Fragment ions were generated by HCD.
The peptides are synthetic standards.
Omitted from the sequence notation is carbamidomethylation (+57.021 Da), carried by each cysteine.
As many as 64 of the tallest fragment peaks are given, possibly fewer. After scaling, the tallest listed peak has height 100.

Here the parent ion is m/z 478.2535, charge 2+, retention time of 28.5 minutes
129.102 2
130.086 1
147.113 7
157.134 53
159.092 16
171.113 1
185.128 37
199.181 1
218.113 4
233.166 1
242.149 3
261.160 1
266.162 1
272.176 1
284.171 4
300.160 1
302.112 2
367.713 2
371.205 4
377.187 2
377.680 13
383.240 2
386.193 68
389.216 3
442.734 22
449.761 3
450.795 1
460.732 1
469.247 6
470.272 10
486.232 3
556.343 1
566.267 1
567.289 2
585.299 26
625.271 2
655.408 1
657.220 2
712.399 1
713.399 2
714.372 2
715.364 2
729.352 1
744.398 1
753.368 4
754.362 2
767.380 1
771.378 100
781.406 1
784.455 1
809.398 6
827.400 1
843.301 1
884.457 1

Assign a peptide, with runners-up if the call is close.
ALWDSVHK
Assignment confidence: 0.99

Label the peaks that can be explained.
{"147.113": "y1 +K", "284.171": "y2 +H", "383.240": "y3 +V", "470.272": "y4 +S", "585.299": "y5 +D", "771.378": "y6 +W", "386.193": "y6++", "884.457": "y7 +L", "442.734": "y7++", "185.128": "b2 +AL", "371.205": "b3 +W", "486.232": "b4 +D", "809.398": "b7 +SVH", "129.102": "y1-H2O", "130.086": "y1-NH3", "266.162": "y2-H2O", "567.289": "y5-H2O", "753.368": "y6-H2O", "377.187": "y6-H2O++", "377.680": "y6-NH3++", "157.134": "a2", "469.247": "parent-H2O++", "302.112": "int WD", "159.092": "Imm-W"}

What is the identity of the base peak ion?
That peak, m/z 771.378, is y6: the last 6 residues (WDSVHK), charge 1+.